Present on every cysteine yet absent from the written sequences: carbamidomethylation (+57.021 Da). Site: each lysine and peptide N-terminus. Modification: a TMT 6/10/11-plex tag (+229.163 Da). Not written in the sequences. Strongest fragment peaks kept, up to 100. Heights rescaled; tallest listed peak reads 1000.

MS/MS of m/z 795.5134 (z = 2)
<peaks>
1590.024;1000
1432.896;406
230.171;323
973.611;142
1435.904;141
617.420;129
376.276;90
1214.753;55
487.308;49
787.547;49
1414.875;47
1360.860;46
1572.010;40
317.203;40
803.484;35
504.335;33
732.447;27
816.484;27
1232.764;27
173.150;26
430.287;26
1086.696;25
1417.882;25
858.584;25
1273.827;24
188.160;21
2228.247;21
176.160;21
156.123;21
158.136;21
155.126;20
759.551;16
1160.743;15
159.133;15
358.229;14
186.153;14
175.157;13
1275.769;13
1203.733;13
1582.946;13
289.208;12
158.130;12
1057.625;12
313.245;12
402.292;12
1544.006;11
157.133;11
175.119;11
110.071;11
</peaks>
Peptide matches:
#1 SLKADLQK - almost certain
Chemical formula: C63[13C]12H131N14[15N]3O19
Monoisotopic mass: 1589.0121 Da
Intensity explained: 66%
Observed mass: 1589.012 Da
Stretches of unproven order: none
Peak labels:
mz,ion
230.171,tag ion
289.208,a1
317.203,b1
376.276,y1
402.292,a2
430.287,b2
487.308,b5++
504.335,y2
617.420,y3
732.447,y4
759.551,a3
787.547,b3
803.484,y5
858.584,b4
973.611,b5
1086.696,b6
1160.743,y6
1214.753,b7
1273.827,y7
1590.024,prec

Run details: The sample comes from Homo sapiens. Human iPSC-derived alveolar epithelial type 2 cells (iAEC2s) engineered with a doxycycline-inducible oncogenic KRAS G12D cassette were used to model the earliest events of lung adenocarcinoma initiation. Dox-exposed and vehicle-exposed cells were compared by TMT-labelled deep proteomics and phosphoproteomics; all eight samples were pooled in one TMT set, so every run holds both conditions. Recorded for this sample: strain: iPSC line with NKX2-1 GFP and SFTPC tdTomato reporters; material: iPSC-derived alveolar epithelial type 2 cells; genotype: doxycycline-inducible KRAS G12D in AAVS1; extract: whole proteome; tmt mix: doxycycline vs vehicle. Protease for the digest: trypsin. MS/MS acquired on Q Exactive HF-X. Processing: isotope clusters collapsed and converted to charge 1; other peaks left as measured.